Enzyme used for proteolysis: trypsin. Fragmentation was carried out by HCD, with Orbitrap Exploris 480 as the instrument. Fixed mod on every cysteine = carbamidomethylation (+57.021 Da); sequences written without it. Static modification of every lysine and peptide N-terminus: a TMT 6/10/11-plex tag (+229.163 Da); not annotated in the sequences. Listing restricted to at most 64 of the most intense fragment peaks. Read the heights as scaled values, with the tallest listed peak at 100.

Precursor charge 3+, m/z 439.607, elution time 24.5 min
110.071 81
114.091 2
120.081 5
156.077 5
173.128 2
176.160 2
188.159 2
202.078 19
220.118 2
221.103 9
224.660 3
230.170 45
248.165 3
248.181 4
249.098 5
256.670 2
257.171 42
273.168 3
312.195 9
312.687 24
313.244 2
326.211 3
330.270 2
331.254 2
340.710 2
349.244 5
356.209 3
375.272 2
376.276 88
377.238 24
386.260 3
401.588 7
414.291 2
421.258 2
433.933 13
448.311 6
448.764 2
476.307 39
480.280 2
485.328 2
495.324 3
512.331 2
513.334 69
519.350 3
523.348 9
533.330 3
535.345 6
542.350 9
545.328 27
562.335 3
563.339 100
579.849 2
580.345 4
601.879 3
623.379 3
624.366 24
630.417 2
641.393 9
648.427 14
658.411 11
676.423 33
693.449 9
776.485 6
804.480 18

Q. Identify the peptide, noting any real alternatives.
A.
1. FVSLQHK, 0.99

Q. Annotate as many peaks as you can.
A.
110.071	immonium H
120.081	immonium F
230.170	intact tag
257.171	y(2)++
312.687	y(3)-NH3++
349.244	a(1)+
376.276	y(1)+
377.238	b(1)+
421.258	y(5)++
433.933	p-NH3+++
448.311	a(2)+
476.307	b(2)+
495.324	y(2)-H2O+
513.334	y(2)+
535.345	a(3)+
545.328	b(3)-H2O+
563.339	b(3)+
623.379	y(3)-H2O+
624.366	y(3)-NH3+
641.393	y(3)+
648.427	a(4)+
658.411	b(4)-H2O+
676.423	b(4)+
776.485	a(5)+
804.480	b(5)+

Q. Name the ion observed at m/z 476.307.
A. The ion b(2)+ accounts for m/z 476.307: the first 2 residues (FV), charge 1+.

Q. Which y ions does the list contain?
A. y1, y2, y3 and y5.